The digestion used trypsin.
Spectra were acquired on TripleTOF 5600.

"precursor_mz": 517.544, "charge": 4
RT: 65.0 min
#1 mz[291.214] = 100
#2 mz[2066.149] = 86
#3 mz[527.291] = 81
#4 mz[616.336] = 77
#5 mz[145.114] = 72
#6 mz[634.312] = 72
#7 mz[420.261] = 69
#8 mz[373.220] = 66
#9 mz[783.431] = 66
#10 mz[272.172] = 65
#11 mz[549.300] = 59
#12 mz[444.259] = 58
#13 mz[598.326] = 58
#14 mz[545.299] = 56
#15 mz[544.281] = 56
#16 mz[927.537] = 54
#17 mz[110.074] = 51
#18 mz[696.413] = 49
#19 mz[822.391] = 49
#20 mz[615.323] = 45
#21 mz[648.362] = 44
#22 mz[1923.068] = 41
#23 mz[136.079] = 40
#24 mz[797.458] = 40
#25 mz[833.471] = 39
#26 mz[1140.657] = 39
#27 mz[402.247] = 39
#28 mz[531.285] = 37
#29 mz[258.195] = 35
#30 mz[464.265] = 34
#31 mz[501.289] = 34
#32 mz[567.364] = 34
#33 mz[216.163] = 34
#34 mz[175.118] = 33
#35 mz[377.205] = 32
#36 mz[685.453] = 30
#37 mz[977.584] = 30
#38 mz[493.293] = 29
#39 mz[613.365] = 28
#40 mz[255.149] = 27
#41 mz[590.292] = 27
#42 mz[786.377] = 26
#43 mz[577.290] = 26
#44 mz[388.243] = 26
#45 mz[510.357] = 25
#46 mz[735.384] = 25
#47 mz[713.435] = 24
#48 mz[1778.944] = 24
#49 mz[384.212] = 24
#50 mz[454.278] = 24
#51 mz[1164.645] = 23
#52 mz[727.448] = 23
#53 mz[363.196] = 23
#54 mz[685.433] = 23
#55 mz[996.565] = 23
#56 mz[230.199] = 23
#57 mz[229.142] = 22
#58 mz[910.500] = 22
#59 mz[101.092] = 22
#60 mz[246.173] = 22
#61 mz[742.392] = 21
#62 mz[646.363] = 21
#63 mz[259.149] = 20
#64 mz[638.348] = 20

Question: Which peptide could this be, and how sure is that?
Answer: [iTRAQ4plex]-ILRGEVDYGK[iTRAQ4plex]VEEK[iTRAQ4plex] (prob. 99%)

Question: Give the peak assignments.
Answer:
ion	m/z
y1	291.214
y2	420.261
y3	549.300
y4	648.362
y6	977.584
y7	1140.657
y10^2+	742.392
b1	258.195
b5	713.435
b7	927.537
b7^2+	464.265
y2-18	402.247
y3-18	531.285
b3-17	510.357
b4-17	567.364
b5-17	696.413
b7-17	910.500
a1	230.199